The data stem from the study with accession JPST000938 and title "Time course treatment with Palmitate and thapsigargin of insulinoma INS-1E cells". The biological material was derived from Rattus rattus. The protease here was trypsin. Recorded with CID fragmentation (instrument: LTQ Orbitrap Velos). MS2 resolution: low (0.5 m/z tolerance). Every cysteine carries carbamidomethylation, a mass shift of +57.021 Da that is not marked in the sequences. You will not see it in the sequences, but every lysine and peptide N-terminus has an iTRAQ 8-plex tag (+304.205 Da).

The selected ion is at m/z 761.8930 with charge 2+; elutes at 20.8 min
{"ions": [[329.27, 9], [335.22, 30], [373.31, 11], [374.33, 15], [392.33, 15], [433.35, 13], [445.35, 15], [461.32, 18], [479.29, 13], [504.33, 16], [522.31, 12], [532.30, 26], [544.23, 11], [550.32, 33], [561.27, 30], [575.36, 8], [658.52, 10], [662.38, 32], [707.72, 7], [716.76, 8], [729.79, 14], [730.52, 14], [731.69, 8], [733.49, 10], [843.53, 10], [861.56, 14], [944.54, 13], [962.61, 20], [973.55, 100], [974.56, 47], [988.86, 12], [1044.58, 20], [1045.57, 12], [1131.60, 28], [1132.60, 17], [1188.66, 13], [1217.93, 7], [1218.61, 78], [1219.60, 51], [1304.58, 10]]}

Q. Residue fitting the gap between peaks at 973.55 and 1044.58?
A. Peak-to-peak difference 71.03; matches alanine (A), residue mass 71.04.

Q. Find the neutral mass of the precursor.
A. Take the m/z, subtract 1.00728, multiply what remains by 2, and you get 1521.771 Da.

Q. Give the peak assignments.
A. 335.22 is y2, 561.27 is y4, 662.38 is y5, 973.55 is y8, 1044.58 is y9, 1131.60 is y10, 392.33 is b1, 479.29 is b2, 550.32 is b3, 861.56 is b6, 962.61 is b7, 1188.66 is b9, 544.23 is y4-NH3, 461.32 is b2-H2O, 532.30 is b3-H2O, 730.52 is b5-H2O, 843.53 is b6-H2O, 944.54 is b7-H2O, 522.31 is a3, 731.69 is b5-H2O M+1, 974.56 is y8 M+1, 1045.57 is y9 M+1, 1132.60 is y10 M+1

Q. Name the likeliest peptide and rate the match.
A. SSAPTITPECR
Assignment confidence: 99%
Next best: none

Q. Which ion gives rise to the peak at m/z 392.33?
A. At m/z 392.33 the ion is b1, which denotes the first residue (S), charge 1+.

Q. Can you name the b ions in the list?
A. b1, b2, b3, b6, b7 and b9.